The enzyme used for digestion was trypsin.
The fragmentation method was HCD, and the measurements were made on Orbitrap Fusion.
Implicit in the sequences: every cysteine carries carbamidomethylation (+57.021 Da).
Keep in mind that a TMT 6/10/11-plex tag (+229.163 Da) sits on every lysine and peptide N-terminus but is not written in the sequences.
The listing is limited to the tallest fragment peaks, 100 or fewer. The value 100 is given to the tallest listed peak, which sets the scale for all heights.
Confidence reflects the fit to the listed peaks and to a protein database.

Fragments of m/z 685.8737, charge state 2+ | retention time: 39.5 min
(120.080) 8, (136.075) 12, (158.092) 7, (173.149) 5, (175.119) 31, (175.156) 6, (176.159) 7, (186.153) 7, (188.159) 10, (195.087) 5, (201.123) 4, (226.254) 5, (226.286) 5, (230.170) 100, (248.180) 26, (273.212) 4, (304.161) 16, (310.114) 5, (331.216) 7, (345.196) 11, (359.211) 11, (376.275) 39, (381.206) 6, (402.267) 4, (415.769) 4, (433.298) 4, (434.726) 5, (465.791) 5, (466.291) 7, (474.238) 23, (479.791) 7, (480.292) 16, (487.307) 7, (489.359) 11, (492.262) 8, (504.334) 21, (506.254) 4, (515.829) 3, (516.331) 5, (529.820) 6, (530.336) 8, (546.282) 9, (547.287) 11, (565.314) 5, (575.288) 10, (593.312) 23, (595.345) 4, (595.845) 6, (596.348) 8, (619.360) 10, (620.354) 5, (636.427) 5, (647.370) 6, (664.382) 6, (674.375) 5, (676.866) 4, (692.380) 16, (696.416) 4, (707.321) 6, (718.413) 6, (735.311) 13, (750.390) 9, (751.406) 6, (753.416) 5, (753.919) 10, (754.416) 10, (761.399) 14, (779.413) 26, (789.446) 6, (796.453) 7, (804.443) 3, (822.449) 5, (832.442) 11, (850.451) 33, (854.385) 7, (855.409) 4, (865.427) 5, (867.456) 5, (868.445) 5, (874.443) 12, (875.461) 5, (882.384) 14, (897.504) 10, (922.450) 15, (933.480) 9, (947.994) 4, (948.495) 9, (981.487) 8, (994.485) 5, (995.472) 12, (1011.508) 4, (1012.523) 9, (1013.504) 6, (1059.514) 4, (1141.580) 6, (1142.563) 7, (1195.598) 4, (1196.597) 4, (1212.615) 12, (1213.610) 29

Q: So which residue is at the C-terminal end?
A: The residue is lysine (K).

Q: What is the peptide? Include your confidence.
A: EDTCFLK 99%

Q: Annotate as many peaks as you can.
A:
120.08 Imm-F
230.17 cleaved tag
331.22 a1
359.21 b1
376.28 y1
474.24 b2
489.36 y2
547.29 a3
575.29 b3
636.43 y3
676.87 parent-H2O²⁺
707.32 a4
735.31 b4
796.45 y4
854.39 a5
882.38 b5
897.50 y5
995.47 b6
1012.52 y6

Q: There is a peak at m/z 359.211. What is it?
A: m/z 359.211 represents b1, namely the first residue (E), charge 1+.

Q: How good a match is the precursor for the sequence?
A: Calculated m/z: 685.8731; error: +0.8 ppm.